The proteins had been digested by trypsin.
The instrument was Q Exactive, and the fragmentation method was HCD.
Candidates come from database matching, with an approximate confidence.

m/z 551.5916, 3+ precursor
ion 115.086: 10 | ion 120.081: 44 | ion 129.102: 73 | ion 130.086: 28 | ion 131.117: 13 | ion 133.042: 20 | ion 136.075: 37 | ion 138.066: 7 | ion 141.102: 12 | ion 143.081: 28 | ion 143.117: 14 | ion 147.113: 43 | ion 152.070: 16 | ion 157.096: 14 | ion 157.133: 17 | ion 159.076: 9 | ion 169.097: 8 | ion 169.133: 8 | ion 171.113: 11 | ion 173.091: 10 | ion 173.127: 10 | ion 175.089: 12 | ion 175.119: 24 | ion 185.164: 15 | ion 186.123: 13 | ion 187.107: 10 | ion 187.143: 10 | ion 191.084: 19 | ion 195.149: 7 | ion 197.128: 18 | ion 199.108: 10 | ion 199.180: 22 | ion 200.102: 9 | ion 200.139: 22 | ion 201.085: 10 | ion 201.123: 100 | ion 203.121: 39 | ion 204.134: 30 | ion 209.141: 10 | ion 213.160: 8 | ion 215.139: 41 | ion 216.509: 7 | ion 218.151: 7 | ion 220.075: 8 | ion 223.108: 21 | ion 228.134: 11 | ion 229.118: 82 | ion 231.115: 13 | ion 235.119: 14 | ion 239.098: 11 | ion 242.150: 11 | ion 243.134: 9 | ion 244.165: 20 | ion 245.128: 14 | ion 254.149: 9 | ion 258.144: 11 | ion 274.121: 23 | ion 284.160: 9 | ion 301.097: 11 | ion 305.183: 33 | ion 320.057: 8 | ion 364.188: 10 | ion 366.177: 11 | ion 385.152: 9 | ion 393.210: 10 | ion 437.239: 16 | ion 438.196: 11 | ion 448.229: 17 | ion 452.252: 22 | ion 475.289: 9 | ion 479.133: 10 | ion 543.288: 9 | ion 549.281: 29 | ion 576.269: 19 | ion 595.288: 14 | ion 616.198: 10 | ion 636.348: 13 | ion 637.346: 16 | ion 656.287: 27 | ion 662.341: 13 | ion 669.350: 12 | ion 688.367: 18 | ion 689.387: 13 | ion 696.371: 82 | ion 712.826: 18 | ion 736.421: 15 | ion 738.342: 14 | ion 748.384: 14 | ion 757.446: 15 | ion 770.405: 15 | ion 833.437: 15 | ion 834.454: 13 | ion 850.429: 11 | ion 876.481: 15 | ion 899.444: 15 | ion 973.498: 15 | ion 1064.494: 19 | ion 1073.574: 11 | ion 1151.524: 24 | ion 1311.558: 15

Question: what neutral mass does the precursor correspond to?
1651.753 Da, calculated as (m/z − 1.00728) × 3.

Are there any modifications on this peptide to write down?
Yes, it bears carbamidomethylation on C4 and carbamidomethylation on C7.

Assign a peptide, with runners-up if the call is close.
VEIC[+57.0215]SAC[+57.0215]HPFFTGK
Probability: 99%

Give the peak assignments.
120.08  Imm-F
129.10  y1-H2O
130.09  y1-NH3
133.04  Imm-C(cam)
147.11  y1
186.12  y2-H2O
187.11  y2-NH3
201.12  a2
204.13  y2
229.12  b2
305.18  y3
452.25  y4
576.27  y10++
656.29  y11++
696.37  y6
712.83  y12++
833.44  y7
1064.49  y9
1151.52  y10
1311.56  y11

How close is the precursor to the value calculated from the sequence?
m/z calculated: 551.5902. Resulting error: +2.6 ppm.

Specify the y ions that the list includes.
y1, y2, y3, y4, y6, y7, y9, y10, y11 and y12.

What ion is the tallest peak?
m/z 201.123, ion a2, the first 2 residues (VE), charge 1+, minus CO.

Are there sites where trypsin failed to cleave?
No site was missed.